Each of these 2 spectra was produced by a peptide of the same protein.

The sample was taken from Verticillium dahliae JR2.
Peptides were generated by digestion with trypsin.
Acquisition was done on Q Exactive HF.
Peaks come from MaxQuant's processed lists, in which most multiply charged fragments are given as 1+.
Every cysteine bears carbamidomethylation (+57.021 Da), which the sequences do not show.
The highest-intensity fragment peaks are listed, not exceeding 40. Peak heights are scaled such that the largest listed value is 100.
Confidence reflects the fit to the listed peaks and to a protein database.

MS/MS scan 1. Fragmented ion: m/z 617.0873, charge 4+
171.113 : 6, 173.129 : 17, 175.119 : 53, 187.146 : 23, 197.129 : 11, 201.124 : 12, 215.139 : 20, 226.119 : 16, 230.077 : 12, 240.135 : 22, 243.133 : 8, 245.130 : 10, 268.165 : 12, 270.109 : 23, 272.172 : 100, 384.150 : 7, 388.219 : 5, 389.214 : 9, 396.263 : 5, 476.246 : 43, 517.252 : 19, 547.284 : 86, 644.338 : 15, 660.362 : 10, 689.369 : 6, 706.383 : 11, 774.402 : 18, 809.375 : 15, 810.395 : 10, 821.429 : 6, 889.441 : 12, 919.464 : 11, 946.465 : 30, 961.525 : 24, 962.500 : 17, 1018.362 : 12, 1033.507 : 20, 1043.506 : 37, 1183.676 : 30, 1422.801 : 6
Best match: LGINYQKPVAVPAAPGDGGLASVDR (prob. 90%)
Marked peaks: 171.113 (b2), 175.119 (y1), 197.129 (PV internal), 226.119 (APG internal), 230.077 (GDG internal), 240.135 (PAA internal), 268.165 (PVA internal), 270.109 (PGD internal), 384.150 (PGDGG internal), 389.214 (y3), 396.263 (KPVA internal), 476.246 (y4), 547.284 (y5), 660.362 (y6), 689.369 (b6), 774.402 (y8), 889.441 (y9), 946.465 (y10), 1043.506 (y11), 1183.676 (b11), 1422.801 (b14)

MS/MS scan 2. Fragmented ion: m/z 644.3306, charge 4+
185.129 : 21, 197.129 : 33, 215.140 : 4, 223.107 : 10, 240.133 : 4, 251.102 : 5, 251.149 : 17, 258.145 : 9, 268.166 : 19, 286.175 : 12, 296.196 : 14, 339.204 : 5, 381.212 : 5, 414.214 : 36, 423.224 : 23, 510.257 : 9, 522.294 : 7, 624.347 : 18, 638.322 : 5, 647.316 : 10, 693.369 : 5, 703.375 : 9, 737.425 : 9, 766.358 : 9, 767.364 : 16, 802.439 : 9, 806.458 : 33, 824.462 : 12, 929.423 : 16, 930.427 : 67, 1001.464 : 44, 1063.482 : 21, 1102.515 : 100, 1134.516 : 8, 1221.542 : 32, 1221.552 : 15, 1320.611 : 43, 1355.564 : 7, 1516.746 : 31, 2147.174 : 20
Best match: IHYPLISYAPVVSASNSQHESFK (prob. 99%)
Marked peaks: 240.133 (VSA-H2O internal), 251.149 (b2), 258.145 (VSA internal), 268.166 (APV internal), 286.175 (VVS internal), 296.196 (PVV internal), 381.212 (y3), 414.214 (b3), 510.257 (y4), 624.347 (b5), 647.316 (y5), 737.425 (b6), 806.458 (b7-H2O), 824.462 (b7), 1063.482 (y9), 1134.516 (y10), 1221.552 (y11), 1320.611 (y12), 1516.746 (y14)

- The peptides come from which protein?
  Tubulin alpha chain (BJF96_g7765, A0A2J8CQZ0).

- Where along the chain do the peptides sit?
  IHYPLISYAPVVSASNSQHESFK (266-288), LGINYQKPVAVPAAPGDGGLASVDR (354-378).

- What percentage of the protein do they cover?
  48 of its 454 residues (11%).